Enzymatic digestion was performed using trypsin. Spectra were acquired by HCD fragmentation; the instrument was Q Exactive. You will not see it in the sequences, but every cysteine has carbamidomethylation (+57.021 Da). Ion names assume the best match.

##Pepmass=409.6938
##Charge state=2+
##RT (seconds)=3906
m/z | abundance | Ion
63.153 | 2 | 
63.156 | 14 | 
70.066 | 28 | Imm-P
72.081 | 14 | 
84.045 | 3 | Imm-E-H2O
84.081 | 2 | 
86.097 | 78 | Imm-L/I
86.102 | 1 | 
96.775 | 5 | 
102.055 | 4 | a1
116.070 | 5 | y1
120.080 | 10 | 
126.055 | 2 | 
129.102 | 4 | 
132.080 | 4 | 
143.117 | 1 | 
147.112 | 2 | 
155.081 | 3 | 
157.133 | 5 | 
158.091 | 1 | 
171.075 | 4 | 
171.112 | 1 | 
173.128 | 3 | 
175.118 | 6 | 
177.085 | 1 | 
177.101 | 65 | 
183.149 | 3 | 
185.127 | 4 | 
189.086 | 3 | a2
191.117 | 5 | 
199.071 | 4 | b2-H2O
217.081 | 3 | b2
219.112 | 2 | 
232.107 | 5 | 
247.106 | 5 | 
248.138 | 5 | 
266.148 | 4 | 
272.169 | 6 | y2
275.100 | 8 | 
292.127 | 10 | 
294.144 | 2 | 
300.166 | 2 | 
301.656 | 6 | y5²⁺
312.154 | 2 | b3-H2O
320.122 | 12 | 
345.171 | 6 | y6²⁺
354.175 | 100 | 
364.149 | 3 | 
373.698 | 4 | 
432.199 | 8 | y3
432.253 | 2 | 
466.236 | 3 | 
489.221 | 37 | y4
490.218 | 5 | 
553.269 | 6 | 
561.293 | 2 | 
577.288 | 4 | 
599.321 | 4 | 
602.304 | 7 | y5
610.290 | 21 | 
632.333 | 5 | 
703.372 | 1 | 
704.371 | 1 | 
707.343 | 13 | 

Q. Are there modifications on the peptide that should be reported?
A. None to report.

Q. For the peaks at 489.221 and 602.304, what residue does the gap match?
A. Peak-to-peak difference 113.083; matches leucine or isoleucine (L/I), residue mass 113.084.

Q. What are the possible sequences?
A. ESLGCRP [almost certain]

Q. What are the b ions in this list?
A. b2.

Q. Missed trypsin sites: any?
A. None.

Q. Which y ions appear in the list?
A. y1, y2, y3, y4, y5 and y6.

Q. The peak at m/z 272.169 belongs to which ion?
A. m/z 272.169 is identified as y2, representing the last 2 residues (RP), charge 1+.